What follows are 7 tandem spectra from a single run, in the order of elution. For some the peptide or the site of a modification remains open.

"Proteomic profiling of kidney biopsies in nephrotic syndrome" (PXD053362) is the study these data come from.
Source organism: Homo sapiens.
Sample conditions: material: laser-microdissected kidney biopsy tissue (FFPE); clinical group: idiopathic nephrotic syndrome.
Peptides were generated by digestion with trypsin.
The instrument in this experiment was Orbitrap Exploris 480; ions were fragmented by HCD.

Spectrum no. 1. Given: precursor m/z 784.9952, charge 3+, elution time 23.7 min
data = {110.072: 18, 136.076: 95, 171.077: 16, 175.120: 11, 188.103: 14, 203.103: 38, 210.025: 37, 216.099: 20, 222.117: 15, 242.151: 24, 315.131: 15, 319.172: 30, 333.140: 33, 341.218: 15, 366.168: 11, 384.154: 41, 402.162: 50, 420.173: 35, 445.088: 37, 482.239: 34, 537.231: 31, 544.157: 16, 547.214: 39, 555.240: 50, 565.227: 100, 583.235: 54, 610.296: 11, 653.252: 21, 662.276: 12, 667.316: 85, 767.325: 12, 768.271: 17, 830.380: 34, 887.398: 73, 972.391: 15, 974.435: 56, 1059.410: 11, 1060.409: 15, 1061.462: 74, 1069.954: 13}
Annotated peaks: 175.120 (y1), 319.172 (y3), 482.239 (y4), 610.296 (y5), 667.316 (y6), 830.380 (y7), 887.398 (y8), 974.435 (y9), 1061.462 (y10), 216.099 (b2), 972.391 (b10-H2O), 1059.410 (b11-H2O), 188.103 (a2), 110.072 (imm H), 136.076 (imm Y)
Top candidate: QSSYGQ(deam)HGSGSSQSSGYGQYGSR [toss-up]; alternatively QSSYGQHGSGSSQ(deam)SSGYGQYGSR [long shot]; alternatively Q(deam)SSYGQHGSGSSQSSGYGQYGSR [long shot]
The site of the modification is ambiguous.

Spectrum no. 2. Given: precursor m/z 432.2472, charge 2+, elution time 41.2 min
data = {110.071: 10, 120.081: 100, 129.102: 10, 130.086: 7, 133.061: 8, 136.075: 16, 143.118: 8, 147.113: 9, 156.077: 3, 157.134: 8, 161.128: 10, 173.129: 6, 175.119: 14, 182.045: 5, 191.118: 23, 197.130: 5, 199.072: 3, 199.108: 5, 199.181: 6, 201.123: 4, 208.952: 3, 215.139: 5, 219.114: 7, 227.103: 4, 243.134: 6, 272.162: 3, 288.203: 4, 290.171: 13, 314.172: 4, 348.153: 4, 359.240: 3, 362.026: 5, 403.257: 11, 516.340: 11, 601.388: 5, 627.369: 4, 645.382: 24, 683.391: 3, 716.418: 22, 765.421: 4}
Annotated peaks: 147.113 (y1), 290.171 (y2), 403.257 (y3), 516.340 (y4), 645.382 (y5), 716.418 (y6), 219.114 (b2), 348.153 (b3), 129.102 (y1-H2O), 130.086 (y1-NH3), 272.162 (y2-H2O), 627.369 (y5-H2O), 191.118 (a2), 215.139 (int(EI-CO)), 243.134 (int(EI)), 314.172 (int(AEI)), 120.081 (imm F)
Top candidate: FAEIIE(me)K [very likely]
Monoisotopic mass: 862.4800 Da | From protein: Cytosol aminopeptidase (LAP3, P28838) | Species: Homo sapiens

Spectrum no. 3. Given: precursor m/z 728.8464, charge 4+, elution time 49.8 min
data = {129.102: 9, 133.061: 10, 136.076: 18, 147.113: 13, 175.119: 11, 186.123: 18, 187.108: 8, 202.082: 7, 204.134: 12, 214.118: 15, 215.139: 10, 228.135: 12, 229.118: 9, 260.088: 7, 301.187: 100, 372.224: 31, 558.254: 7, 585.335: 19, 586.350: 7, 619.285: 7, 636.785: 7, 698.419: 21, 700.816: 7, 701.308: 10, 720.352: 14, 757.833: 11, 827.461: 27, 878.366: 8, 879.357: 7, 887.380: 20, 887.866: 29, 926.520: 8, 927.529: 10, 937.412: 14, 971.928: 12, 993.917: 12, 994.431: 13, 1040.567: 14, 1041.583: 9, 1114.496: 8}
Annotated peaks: 147.113 (y1), 204.134 (y2), 301.187 (y3), 372.224 (y4), 585.335 (y6), 698.419 (y7), 827.461 (y8), 926.520 (y9), 1040.567 (y10), 1114.496 (b9), 636.785 (b11++), 700.816 (b12++), 757.833 (b13++), 887.380 (b16++), 993.917 (b18++), 129.102 (y1-H2O), 186.123 (y2-H2O), 187.108 (y2-NH3), 878.366 (b16-H2O++), 202.082 (int(NS)), 214.118 (int(VN)), 215.139 (int(LT)), 228.135 (int(IN)), 229.118 (int(VE)), 260.088 (int(SGD)), 927.529 (y9 isotope)
Top candidate: N(deam)HKEEM(ox)SQLTGQNSGDVNVEINVAPGK [likely]; alternatively NHKEEM(ox)SQ(deam)LTGQNSGDVNVEINVAPGK [long shot]
The site of the modification is ambiguous.
From protein: Keratin, type I cytoskeletal 9 (KRT9, P35527) | Species: Homo sapiens

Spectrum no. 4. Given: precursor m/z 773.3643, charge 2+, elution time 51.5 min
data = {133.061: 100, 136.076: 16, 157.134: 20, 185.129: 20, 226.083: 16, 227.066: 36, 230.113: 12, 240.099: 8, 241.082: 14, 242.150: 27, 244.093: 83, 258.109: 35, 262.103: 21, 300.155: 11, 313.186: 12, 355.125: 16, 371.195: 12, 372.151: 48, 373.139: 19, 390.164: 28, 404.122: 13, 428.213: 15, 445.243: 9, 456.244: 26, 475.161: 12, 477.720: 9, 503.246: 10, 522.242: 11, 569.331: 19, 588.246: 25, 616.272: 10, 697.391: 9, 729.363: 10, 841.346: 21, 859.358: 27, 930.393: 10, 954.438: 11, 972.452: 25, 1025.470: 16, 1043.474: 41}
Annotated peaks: 133.061 (y1), 262.103 (y2), 390.164 (y3), 503.246 (y4), 185.129 (b2), 300.155 (b3), 428.213 (b4), 588.246 (b5), 859.358 (b8), 972.452 (b9), 1043.474 (b10), 244.093 (y2-H2O), 372.151 (y3-H2O), 373.139 (y3-NH3), 841.346 (b8-H2O), 954.438 (b9-H2O), 1025.470 (b10-H2O), 157.134 (a2), 230.113 (int(QE-CO)), 240.099 (int(QE-H2O)), 242.150 (int(IQ)), 258.109 (int(QE)), 313.186 (int(AIQ)), 371.195 (int(IQE)), 404.122 (int(DQC(cam))), 456.244 (int(PSSLA)), 475.161 (int(ADQC(cam))), 569.331 (int(PSSLAI))
Top candidate: IADQC(cam)PSSLAIQEN [near certain]
Monoisotopic mass: 1544.7141 Da | From protein: Fructose-bisphosphate aldolase B (ALDOB, P05062) | Species: Homo sapiens

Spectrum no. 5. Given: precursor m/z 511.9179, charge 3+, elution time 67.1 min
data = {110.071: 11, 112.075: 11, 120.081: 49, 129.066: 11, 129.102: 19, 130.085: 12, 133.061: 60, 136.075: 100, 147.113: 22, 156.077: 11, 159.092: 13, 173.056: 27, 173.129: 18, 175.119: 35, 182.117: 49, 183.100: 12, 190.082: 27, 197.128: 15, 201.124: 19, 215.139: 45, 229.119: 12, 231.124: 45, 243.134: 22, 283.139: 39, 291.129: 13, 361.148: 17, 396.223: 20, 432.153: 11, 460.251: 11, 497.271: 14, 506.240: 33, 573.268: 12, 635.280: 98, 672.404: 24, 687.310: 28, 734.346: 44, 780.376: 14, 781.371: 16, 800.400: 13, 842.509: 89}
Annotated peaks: 175.119 (y1), 506.240 (y4), 635.280 (y5), 734.346 (y6), 573.268 (b5), 687.310 (b6), 800.400 (b7), 432.153 (int(EGMN))
Top candidate: (fo)-VKEGMNIVEAMER [likely]

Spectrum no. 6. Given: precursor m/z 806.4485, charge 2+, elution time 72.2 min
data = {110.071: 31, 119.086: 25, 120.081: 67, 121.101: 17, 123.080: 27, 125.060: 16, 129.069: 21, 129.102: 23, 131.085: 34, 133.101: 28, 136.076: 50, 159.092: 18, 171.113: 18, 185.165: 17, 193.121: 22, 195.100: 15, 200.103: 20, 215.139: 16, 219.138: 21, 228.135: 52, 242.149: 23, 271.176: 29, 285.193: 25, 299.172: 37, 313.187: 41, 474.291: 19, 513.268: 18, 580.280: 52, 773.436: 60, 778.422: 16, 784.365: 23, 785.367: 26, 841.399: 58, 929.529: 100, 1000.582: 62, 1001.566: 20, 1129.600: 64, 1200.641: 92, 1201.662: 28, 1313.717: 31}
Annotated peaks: 474.291 (y4), 773.436 (y7), 929.529 (y9), 1000.582 (y10), 1129.600 (y11), 1200.641 (y12), 1313.717 (y13), 171.113 (b2), 228.135 (b3), 299.172 (b4), 129.102 (y1-H2O), 271.176 (a4), 200.103 (int(AGA)), 242.149 (int(GAL)), 313.187 (int(AGAL))
Top candidate: VAGALAEAGVGLEE(me)IAK [likely]

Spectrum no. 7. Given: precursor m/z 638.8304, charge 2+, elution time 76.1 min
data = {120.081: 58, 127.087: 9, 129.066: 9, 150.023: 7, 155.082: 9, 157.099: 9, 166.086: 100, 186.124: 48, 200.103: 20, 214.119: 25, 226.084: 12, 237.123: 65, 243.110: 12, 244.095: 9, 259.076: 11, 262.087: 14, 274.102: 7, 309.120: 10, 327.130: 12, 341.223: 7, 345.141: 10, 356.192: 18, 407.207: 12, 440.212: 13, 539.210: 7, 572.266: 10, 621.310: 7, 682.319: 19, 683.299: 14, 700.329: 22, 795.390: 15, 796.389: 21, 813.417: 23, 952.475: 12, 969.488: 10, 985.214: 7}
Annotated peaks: 166.086 (y1), 237.123 (y2), 244.095 (b2), 345.141 (b3), 572.266 (b5), 700.329 (b6), 813.417 (b7), 969.488 (b9), 226.084 (b2-H2O), 327.130 (b3-H2O), 440.212 (b4-H2O), 682.319 (b6-H2O), 683.299 (b6-NH3), 795.390 (b7-H2O), 796.389 (b7-NH3), 952.475 (b9-NH3), 129.066 (int(GA)), 157.099 (int(VG)), 200.103 (int(GAA)), 243.110 (int(NQ)), 356.192 (int(LNQ)), 120.081 (imm F)
Top candidate: ENTLNQLVGAAF [near certain]
Monoisotopic mass: 1275.6459 Da | From protein: Methylmalonate-semialdehyde/malonate-semialdehyde dehydrogenase [acylating], mitochondrial (ALDH6A1, Q02252) | Species: Homo sapiens